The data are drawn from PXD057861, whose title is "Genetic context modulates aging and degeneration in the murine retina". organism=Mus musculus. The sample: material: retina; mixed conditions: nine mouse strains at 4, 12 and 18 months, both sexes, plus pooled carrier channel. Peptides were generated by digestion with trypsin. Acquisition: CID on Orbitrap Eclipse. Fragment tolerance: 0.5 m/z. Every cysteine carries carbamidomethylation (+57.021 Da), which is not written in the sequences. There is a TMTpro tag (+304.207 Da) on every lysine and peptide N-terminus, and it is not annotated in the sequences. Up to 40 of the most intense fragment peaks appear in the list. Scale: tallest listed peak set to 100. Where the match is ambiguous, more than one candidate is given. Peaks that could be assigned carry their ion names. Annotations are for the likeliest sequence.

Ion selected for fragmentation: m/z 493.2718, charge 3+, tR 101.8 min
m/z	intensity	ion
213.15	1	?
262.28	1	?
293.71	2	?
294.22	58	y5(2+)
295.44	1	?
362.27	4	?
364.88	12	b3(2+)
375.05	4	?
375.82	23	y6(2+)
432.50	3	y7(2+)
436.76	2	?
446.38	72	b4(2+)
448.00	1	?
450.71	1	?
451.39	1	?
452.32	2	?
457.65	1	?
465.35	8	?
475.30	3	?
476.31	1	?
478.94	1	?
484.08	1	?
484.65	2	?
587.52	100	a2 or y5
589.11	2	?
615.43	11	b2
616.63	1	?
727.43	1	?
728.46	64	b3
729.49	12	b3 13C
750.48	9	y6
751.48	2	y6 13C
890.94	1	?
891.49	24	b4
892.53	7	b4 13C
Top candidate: FYLYPDLSR
Match confidence: medium, 70%
Not ruled out: FYLYPDISR - very low, 30%
These differ only by I and L, which have the same mass.